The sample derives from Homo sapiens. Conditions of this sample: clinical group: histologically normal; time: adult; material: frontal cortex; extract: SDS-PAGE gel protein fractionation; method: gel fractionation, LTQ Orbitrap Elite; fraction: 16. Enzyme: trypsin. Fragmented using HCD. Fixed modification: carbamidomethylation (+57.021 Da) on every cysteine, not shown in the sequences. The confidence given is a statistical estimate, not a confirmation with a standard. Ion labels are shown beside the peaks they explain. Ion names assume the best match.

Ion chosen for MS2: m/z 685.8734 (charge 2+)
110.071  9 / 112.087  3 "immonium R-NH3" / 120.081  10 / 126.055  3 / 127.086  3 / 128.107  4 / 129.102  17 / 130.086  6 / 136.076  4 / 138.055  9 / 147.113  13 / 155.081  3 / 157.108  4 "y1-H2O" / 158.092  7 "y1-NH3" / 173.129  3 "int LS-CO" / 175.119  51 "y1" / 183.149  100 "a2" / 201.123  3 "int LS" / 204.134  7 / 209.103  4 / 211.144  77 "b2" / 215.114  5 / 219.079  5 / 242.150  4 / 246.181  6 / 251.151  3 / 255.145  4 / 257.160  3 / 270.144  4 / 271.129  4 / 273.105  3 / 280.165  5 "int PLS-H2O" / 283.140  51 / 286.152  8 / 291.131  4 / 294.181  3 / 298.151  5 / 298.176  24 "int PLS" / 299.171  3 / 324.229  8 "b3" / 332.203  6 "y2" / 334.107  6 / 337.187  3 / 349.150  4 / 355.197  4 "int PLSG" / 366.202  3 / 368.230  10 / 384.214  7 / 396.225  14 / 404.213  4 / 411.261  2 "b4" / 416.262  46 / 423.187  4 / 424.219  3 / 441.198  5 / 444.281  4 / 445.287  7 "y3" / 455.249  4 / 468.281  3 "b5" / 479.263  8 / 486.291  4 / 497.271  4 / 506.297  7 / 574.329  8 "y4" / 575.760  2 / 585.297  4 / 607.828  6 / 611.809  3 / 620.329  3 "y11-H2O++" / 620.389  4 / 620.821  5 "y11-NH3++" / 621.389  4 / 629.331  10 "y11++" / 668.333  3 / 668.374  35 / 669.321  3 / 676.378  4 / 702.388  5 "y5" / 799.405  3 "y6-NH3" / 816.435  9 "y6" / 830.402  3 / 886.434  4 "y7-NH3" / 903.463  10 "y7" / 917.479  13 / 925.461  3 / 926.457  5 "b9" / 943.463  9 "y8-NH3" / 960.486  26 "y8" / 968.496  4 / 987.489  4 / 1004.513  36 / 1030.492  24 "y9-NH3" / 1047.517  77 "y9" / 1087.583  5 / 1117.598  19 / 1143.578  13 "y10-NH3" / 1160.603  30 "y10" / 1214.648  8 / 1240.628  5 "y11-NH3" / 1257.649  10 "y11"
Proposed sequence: IPLSGSNQEIR[Deamidated]R (0.70); alternatively IPLSGSNQ[Deamidated]EIRR (0.25)
Positional isomers that this scan does not fully resolve.
Species: Homo sapiens